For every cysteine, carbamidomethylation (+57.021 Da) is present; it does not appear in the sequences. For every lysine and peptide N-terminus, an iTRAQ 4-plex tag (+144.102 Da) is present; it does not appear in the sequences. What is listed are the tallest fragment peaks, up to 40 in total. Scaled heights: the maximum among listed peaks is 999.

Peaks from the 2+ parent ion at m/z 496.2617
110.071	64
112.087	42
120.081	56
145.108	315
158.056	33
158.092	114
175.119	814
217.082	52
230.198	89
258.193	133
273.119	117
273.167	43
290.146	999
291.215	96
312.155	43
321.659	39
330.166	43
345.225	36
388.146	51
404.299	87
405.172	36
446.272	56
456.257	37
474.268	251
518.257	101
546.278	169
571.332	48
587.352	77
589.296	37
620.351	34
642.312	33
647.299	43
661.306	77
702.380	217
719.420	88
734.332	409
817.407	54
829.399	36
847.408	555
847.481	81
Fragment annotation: y1 +R at 175.119; y2 +D at 290.146; y3 +D at 405.172; y4 +L at 518.257; y5 +E at 647.299; y6 +S at 734.332; b1 +L at 258.193; b2 +S at 345.225; b3 +E at 474.268; b4 +L at 587.352; b5 +D at 702.380; b6 +D at 817.407; y1-17 at 158.092; y2-17 at 273.119; y3-17 at 388.146; b3-18 at 456.257; a1 at 230.198; a3 at 446.272; internal SE at 217.082; internal SEL-18 at 312.155; internal SEL at 330.166; imm(R-17) at 112.087; intact tag at 145.108
Peptide candidates:
  LSELDDR | 0.50
  ISELDDR | 0.50
Leucine and isoleucine cannot be told apart here.
Observed mass: 990.509 Da

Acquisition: The sample comes from Mus musculus. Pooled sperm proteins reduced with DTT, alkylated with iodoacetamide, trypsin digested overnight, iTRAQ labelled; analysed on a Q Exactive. Sample details: material: sperm; itraq mix: Cmtm4 knockout and wild type. The peptides come from proteins digested with trypsin. Measured on Q Exactive.